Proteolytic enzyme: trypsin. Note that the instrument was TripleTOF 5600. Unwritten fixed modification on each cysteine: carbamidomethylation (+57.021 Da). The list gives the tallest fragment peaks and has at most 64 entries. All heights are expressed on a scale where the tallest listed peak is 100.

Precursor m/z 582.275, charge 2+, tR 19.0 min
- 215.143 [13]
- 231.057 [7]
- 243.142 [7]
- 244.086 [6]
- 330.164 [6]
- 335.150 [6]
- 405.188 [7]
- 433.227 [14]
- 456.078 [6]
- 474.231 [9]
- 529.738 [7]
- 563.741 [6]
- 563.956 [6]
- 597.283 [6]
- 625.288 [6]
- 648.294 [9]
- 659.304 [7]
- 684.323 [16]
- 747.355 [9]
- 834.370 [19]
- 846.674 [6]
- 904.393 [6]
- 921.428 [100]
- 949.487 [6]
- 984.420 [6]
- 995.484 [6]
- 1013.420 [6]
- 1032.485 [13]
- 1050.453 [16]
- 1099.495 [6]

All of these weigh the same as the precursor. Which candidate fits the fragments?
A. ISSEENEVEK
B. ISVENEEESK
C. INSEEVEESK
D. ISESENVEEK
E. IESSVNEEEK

E (IESSVNEEEK). How many b and y ions does each candidate match? 2 for A, 1 for B, 1 for C, 4 for D and 6 for E.

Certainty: secure, 99%
Identified fragments:
y(5)+	648.294
y(6)+	747.355
y(7)+	834.370
y(8)+	921.428
y(9)+	1050.453
b(3)+	330.164
y(8)-NH3+	904.393
a(2)+	215.143